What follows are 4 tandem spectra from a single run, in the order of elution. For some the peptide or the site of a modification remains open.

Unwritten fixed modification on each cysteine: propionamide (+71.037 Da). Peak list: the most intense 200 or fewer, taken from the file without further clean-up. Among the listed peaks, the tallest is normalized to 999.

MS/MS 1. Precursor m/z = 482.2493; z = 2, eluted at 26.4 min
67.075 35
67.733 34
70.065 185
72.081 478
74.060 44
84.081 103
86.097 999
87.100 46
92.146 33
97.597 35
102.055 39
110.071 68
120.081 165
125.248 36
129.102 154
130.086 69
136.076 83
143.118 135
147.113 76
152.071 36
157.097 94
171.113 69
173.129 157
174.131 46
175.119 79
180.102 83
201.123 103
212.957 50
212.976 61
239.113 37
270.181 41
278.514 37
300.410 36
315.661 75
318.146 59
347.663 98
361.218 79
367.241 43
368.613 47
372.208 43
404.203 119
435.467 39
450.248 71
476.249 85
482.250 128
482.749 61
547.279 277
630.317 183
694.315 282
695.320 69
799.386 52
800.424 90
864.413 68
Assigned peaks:
86.097 L/I immonium
72.081 V immonium
694.315 y6
547.279 y5
630.317 y6-CH4SO
129.102 a2
143.118 int GI-CO
482.250 precursor(2+)
404.203 y7(2+)
347.663 y6(2+)
157.097 b2
800.424 y8-CH4SO
476.249 y4
175.119 y1
361.218 y3
315.661 y6-CH4SO(2+)
450.248 precursor-CH4SO(2+)
695.320 y6 M+1
171.113 int GI
864.413 y8
482.749 precursor(2+) M+1
318.146 int GIM(+15.99)
87.100 L/I immonium M+1
270.181 b3
Matches:
  VGIM(+15.99)ADSVR | almost certain, 99%

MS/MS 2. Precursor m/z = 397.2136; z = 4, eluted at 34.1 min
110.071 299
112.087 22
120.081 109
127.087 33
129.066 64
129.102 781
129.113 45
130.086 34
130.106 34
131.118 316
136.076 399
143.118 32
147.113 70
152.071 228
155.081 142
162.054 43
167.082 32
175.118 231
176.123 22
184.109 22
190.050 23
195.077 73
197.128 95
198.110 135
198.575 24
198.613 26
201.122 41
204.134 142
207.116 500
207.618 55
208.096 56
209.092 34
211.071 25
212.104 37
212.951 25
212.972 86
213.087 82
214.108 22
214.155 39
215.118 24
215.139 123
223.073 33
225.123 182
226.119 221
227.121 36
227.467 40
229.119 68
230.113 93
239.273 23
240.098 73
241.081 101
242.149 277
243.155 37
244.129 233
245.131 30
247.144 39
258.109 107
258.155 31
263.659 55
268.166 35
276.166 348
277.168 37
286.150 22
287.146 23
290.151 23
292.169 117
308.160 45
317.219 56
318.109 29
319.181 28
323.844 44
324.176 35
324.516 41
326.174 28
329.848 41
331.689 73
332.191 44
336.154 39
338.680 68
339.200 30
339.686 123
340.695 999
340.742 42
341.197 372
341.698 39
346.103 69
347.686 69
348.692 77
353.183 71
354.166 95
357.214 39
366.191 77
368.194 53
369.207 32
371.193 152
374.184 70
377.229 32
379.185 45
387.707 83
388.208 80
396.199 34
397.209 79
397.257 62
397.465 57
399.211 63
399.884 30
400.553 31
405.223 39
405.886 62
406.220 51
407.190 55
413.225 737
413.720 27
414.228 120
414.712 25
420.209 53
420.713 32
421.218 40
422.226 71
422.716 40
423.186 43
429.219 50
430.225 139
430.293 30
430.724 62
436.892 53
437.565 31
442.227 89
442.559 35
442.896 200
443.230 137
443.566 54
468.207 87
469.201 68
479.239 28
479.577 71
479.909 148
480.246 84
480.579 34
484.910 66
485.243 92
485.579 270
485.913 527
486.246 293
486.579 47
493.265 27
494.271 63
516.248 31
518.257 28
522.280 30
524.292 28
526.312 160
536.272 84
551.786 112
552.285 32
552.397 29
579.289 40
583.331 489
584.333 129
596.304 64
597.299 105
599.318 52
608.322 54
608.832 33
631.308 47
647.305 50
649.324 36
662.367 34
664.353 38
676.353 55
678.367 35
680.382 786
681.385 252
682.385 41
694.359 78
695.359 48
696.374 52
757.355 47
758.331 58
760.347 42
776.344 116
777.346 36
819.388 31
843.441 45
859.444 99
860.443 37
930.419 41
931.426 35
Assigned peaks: none
Matches: no reliable match

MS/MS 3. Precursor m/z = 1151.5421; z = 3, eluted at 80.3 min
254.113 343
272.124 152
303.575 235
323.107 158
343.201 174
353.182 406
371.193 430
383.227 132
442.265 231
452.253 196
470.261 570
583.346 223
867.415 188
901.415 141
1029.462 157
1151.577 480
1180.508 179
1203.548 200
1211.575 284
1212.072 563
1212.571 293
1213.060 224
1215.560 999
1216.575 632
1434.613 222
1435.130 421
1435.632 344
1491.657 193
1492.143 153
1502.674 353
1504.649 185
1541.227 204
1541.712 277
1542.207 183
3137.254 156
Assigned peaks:
1215.560 y10
470.261 b5
1212.072 y20(2+) M+1
371.193 b4
353.182 b4-H2O
1502.674 y12
254.113 b3-H2O
1212.571 y20(2+) M+2
1211.575 y20(2+)
442.265 a5
583.346 b6
1434.613 y24(2+)
452.253 b5-H2O
867.415 y7
343.201 a4
1029.462 b10
272.124 b3
383.227 int PSVV
Matches:
  SPSVVISDDEPGYDLNLFCIPNHYAEDLEK selected as M+2 | about even, 55%
  SPSVVISDDEPGYDLN(+0.98)LFCIPNHYAEDLEK selected as M+1 | less likely, 35%

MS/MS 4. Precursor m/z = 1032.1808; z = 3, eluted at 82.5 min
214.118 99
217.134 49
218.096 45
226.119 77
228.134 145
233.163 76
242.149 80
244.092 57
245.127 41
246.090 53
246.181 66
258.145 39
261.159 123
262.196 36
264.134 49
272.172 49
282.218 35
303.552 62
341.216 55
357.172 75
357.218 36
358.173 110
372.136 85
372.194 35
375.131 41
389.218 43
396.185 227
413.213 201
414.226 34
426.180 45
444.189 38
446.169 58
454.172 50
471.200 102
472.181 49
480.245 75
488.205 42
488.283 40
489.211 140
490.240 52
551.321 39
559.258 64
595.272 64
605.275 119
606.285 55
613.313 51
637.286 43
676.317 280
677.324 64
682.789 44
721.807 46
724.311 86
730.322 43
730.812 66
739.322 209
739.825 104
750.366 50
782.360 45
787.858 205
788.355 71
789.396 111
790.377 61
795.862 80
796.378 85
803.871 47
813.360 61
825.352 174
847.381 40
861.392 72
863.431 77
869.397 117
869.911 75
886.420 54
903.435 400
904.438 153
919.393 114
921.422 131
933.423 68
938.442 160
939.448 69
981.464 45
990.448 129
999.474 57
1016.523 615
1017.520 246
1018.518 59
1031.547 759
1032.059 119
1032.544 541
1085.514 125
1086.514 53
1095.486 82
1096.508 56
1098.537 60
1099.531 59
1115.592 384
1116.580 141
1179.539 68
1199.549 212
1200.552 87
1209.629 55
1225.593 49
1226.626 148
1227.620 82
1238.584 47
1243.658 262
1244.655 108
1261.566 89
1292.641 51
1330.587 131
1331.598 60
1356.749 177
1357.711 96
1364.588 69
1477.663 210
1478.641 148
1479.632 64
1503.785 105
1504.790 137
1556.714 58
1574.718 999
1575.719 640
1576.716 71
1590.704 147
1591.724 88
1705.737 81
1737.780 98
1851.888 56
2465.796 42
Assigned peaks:
1016.523 y9
903.435 y8
1115.592 y10
676.317 y6
1243.658 y11
1017.520 y9 M+1
1477.663 b13
739.322 b13(2+)
1356.749 y12
904.438 y8 M+1
1226.626 y11-NH3
1590.704 b14
228.134 b2
1504.790 y13 M+1
1330.587 b12-H2O
921.422 b8
261.159 int IF
605.275 y5
869.397 b15(2+)
789.396 y7
1244.655 y11 M+1
1503.785 y13
739.825 b13(2+) M+1
471.200 b4-NH3
1737.780 b15
1227.620 y11-NH3 M+1
242.149 int LQ
795.862 b14(2+)
226.119 int QP
233.163 int IF-CO
357.172 b3
246.181 y2
730.812 b13-NH3(2+)
677.324 y6 M+1
559.258 b5
1331.598 b12-H2O M+1
1018.518 y9 M+2
446.169 int NEMA
244.092 int NE
1209.629 b21(2+)
341.216 int LQV
886.420 y8-NH3
613.313 y11-H2O(2+)
981.464 b17-NH3(2+)
730.322 b13-H2O(2+)
389.218 int FLQ
375.131 int NEM
488.283 int FLQV
357.218 y3-H2O
Matches:
  INEMAPHQPDSQEIFLQVLNLADDEVK selected as M+1 | almost certain, 99%

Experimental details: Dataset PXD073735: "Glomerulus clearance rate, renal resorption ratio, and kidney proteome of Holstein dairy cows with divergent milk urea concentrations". The origin of the sample is Bos taurus. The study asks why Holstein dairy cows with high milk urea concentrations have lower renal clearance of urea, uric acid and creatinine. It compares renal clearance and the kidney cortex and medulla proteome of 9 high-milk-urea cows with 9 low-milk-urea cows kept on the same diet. Experimental condition: strain: German Holstein; material: kidney cortex and medulla; medium: total mixed ration, 15% crude protein. Protease for the digest: trypsin. Data acquired on Q Exactive HF.